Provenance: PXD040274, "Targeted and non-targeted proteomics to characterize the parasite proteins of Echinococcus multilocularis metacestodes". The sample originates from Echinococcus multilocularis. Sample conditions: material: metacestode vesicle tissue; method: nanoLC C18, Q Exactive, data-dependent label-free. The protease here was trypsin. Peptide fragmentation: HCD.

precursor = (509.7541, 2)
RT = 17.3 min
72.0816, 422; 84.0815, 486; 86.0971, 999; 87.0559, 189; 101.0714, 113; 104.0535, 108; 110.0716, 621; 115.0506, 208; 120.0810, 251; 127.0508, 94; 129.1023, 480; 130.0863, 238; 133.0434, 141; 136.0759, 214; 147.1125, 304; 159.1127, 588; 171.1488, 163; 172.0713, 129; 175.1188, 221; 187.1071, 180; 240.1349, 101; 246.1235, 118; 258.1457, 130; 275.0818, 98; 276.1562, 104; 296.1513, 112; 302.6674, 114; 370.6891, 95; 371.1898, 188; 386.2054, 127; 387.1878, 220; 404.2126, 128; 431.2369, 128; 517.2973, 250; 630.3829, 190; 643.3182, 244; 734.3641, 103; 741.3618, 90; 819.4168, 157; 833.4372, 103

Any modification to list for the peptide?
Yes, the peptide is modified: carbamidomethylation on C5.

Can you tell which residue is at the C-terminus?
Lysine, K.

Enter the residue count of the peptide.
Its length is 10 residues.

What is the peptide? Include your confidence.
- GGGGC(+57.02)LIQEK	0.99

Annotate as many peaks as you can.
* 84.0815 = K-17 immonium
* 86.0971 = L/I immonium
* 87.0559 = a2
* 101.0714 = Q immonium
* 115.0506 = b2
* 129.1023 = y1-18
* 130.0863 = y1-17
* 133.0434 = C(cam) immonium
* 147.1125 = y1
* 172.0713 = b3
* 258.1457 = y2-18
* 275.0818 = internal GGC(+57.02)
* 276.1562 = y2
* 371.1898 = internal IQE
* 386.2054 = y3-18
* 387.1878 = y3-17
* 404.2126 = y3
* 517.2973 = y4
* 630.3829 = y5

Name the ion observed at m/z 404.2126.
Assignment for m/z 404.2126: y3, i.e. the last 3 residues (QEK), charge 1+.

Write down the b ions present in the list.
b2 and b3.

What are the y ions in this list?
y1, y2, y3, y4 and y5.